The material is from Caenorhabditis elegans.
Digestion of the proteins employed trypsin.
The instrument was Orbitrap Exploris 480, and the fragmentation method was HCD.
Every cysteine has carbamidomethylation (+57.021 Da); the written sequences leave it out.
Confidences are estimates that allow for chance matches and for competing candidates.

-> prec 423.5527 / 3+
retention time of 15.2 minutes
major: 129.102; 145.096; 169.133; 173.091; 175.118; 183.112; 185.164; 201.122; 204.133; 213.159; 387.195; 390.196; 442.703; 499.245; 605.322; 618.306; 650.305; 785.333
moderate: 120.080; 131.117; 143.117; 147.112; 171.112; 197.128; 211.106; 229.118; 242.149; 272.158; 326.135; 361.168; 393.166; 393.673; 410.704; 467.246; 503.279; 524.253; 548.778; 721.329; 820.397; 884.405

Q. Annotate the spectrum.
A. 175.118 y1 +R | 387.195 y3 +PD | 524.253 y4 +H | 785.333 y6 +NM(ox) | 393.166 y6++ | 884.405 y7 +V | 442.703 y7++ | 499.245 y8++ +I | 548.778 y9++ +V | 173.091 b2 +TA | 272.158 b3 +V | 721.329 y6-CH4SO | 361.168 y6-CH4SO++ | 820.397 y7-CH4SO | 410.704 y7-CH4SO++ | 467.246 y8-CH4SO++ | 145.096 a2

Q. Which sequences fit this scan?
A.
1. TAVIVNM(ox)HPDR (confidence 0.99)

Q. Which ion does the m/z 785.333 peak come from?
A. The identity of the m/z 785.333 peak is y6: the last 6 residues (NMHPDR), charge 1+.

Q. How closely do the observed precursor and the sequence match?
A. Taking 423.5520 as the calculated m/z, the error equals +1.5 ppm.

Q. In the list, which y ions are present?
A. y1, y3, y4, y6, y7, y8 and y9.